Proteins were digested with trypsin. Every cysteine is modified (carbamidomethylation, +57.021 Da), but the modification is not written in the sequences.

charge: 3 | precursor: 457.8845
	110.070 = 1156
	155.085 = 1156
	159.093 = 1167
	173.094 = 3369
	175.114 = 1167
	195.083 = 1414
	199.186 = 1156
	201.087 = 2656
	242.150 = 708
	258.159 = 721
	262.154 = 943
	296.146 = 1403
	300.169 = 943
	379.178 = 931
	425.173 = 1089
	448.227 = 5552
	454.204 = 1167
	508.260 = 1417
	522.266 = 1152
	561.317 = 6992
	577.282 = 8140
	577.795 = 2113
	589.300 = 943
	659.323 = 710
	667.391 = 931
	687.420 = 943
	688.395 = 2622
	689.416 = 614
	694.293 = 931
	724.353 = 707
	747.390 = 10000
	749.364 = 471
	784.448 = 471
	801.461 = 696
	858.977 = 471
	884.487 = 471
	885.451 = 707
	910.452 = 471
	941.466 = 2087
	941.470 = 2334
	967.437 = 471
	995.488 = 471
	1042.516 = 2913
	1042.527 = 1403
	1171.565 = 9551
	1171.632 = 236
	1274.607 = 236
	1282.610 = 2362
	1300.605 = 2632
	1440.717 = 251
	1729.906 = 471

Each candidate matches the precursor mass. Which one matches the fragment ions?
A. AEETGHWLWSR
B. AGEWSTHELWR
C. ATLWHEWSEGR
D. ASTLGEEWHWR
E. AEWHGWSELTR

A = AEETGHWLWSR.

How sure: secure
Labelled peaks: 747.390 -> y5; 1171.565 -> y9; 577.282 -> y9-H2O(2+); 561.317 -> y4; 448.227 -> y3; 173.094 -> a2; 201.087 -> b2; 1300.605 -> y10; 1282.610 -> y10-H2O; 941.470 -> y7; 1042.527 -> y8; 159.093 -> Imm-W; 110.070 -> Imm-H; 262.154 -> y2; 300.169 -> int WL